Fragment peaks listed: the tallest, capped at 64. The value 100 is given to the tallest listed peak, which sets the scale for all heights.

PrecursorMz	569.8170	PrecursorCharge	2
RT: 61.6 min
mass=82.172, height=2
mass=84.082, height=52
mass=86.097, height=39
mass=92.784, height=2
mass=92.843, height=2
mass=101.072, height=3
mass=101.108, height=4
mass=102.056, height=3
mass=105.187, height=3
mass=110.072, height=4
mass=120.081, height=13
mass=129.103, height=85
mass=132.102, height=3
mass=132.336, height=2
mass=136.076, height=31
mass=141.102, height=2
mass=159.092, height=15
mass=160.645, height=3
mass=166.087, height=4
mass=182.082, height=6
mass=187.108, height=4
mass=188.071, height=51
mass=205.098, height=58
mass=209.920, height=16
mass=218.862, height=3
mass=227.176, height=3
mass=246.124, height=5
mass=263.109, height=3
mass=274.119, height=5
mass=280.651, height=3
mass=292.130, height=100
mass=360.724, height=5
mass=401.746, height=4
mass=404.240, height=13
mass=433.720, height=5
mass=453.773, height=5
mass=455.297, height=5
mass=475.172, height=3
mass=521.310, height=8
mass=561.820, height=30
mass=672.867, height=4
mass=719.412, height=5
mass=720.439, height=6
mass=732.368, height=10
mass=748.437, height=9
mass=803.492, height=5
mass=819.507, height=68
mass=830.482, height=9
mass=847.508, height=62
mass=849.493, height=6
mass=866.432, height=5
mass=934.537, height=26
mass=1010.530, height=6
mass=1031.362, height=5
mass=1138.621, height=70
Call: KYTKNIVSW 99%
Molecular formula: C54H83N13O14 | Precursor mass error: +1.1 ppm | Explained intensity: 64% | Backbone bonds with an ion: 5 of 8 | Protein: Rho GTPase-activating protein 29 (ARHGAP29, Q52LW3) | Taxon: Homo sapiens | Order not fixed by the main ion series: Y2-K4, N5-I6
Annotated peaks:
205.10 → y1 +W
292.13 → y2 +S
1010.53 → y8
521.31 → b4
748.44 → b6 +NI
847.51 → b7 +V
934.54 → b8 +S
274.12 → y2-H2O
830.48 → b7-NH3
101.11 → a1
720.44 → a6
819.51 → a7
1138.62 → prec
187.11 → int(VS)
455.30 → int(KNIV)
84.08 → immonium K-NH3
86.10 → immonium L/I
136.08 → immonium Y
159.09 → immonium W

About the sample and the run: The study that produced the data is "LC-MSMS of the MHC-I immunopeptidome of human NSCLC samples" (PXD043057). The sample was obtained from Homo sapiens. Experimental condition: material: lung tumor tissue; clinical group: non-small cell lung carcinoma; extract: MHC class I immunoprecipitation (W6/32), eluted peptides. These are peptides measured without any protease digest. The peptides were measured on orbitrap.